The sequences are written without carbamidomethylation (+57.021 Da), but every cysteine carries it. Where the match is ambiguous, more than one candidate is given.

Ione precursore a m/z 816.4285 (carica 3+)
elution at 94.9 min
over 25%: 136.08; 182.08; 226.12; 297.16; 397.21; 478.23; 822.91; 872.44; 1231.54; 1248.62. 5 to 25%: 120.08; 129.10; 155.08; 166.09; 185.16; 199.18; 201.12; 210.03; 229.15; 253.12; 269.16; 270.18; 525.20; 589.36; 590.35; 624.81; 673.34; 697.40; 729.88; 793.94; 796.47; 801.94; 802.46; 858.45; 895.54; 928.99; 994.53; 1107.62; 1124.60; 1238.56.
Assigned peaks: 182.08 [y1 +Y] | 253.12 [y2 +A] | 478.23 [y5 +PGA] | 1248.62 [b12] | 624.81 [b12 2+] | 673.34 [b13 2+ +P] | 729.88 [b14 2+ +I] | 822.91 [b16 2+ +AD] | 872.44 [b17 2+ +V] | 928.99 [b18 2+ +I] | 1124.60 [b23-H2O 2+] | 199.18 [a2] | 155.08 [int(PG)] | 226.12 [int(GAP)] | 297.16 [int(PGAA)] | 397.21 [int(PIAD)] | 136.08 [imm(Y)]
Possible identities: {"IIYQGHHGDVGAPIADVILPGAAY": "fairly high, 90%"}
Mods: none; Calculated mass: 2446.2645 Da; Mass error: -0.3 ppm; Share of listed intensity explained: 62%; Cleavages seen: 9 of 23; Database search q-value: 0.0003; Protein: NADH-ubiquinone oxidoreductase 75 kDa subunit, mitochondrial (NDUFS1, P28331); Observed mass: 2446.264 Da; Order not shown by the fragments: I1-A12, A15-D16, P20-A22

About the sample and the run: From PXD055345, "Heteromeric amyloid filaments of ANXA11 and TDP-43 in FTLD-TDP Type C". The sample was taken from Homo sapiens. Recorded for this sample: material: prefrontal cortex, sarkosyl-insoluble filament extract; clinical group: FTLD-TDP type C; extract: sarkosyl-insoluble, chymotrypsin digest; fraction: 3. Proteolysis: chymotrypsin. The instrument in this experiment was Q Exactive Plus; ions were fragmented by HCD.